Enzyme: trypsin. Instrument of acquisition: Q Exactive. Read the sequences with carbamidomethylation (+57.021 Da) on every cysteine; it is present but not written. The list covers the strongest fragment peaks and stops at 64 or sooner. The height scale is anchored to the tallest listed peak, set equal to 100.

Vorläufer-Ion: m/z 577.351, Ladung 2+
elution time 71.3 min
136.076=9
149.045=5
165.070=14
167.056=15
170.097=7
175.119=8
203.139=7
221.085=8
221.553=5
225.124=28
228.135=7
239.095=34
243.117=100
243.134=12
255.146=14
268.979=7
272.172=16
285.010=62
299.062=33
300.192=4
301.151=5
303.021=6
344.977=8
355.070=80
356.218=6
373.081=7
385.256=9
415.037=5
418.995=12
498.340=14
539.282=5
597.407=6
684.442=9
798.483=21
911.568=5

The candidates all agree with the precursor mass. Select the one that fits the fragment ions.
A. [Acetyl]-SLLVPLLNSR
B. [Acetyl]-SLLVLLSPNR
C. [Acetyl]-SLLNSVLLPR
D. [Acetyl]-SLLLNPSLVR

(C)

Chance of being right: 0.99
Matched peaks: 175.119 y1+, 225.124 b2-H2O+, 243.134 b2+, 255.146 y2-NH3+, 272.172 y2+, 300.192 int SVL, 301.151 int NSV, 356.218 b3+, 385.256 y3+, 498.340 y4+, 539.282 b5-H2O+, 597.407 y5+, 684.442 y6+, 798.483 y7+, 911.568 y8+